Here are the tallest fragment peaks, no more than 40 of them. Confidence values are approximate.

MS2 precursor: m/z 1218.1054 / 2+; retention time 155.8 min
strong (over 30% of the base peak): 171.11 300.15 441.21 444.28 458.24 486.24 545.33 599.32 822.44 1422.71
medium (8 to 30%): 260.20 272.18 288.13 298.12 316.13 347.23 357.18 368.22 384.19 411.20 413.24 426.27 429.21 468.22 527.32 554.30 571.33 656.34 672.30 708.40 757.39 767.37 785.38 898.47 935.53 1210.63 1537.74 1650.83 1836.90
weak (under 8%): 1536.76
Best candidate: GLEWIGEIN(+0.98)PN(+0.98)SSTINYTPSLK, high
Chemical formula: C109H167N25O38
Intensity explained: 86%
Backbone bonds with an ion: 16 of 21
Observed mass: 2434.196 Da
Order not fixed by the main ion series: G1-L2, P10-N11, S12-T14, L21-K22
Fragment annotation: 171.11 -> b2, 260.20 -> y2, 288.13 -> int(EW-CO), 298.12 -> int(EW-H2O), 300.15 -> b3, 316.13 -> int(EW), 347.23 -> y3, 411.20 -> int(LEW-H2O), 413.24 -> int(IGEI), 426.27 -> y4-H2O, 429.21 -> int(LEW), 444.28 -> y4, 458.24 -> a4, 468.22 -> b4-H2O, 486.24 -> b4, 527.32 -> y5-H2O, 545.33 -> y5, 571.33 -> a5, 599.32 -> b5, 656.34 -> b6, 708.40 -> y6, 757.39 -> a7, 767.37 -> b7-H2O, 785.38 -> b7, 822.44 -> y7, 898.47 -> b8, 935.53 -> y8, 1210.63 -> y11, 1422.71 -> y13, 1537.74 -> y14, 1650.83 -> y15, 1836.90 -> y17

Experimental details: Digestion: trypsin. Acquisition details: instrument Q Exactive HF, fragmentation HCD.